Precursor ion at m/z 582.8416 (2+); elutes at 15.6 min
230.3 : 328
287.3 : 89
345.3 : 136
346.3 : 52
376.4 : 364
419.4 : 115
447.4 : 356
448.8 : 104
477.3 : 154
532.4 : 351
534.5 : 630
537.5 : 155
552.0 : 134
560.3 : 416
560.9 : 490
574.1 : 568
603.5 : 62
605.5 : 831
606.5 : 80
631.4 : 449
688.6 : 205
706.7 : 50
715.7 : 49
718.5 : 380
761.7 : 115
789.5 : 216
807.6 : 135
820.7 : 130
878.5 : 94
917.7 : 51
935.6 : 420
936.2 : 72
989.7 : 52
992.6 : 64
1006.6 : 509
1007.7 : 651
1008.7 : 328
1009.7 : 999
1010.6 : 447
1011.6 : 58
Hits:
#1 (+229.16)-GC(+57.02)IAGTK(+229.16) (0.99)
Elemental formula: C44[13C]8H91N11[15N]2O14S; Calculated mass: 1163.6738 Da; Mass error: -4.4 ppm; Matched intensity: 49%; Protein's organism: Mus musculus; Neutral mass: 1163.669 Da
Marked peaks: 605.5 y4, 534.5 y3, 574.1 p-H2O²⁺, 631.4 b4, 560.3 b3, 718.5 y5, 376.4 y1, 447.4 b2, 532.4 a3, 789.5 b6, 688.6 b5, 477.3 y2, 419.4 a2, 878.5 y6, 287.3 b1, 606.5 y4 M+1, 603.5 a4

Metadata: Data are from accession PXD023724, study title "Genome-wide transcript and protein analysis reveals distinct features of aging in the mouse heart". Organism: Mus musculus. Recorded for this sample: strain: Diversity Outbred; material: heart; mixed in run: 10 mice of ages 6, 12 and 18 months, both sexes. Protein cleavage by trypsin. Fragmentation was carried out by CID, with Orbitrap Fusion as the instrument. Fragment masses are of low resolution, good to about 0.5 m/z.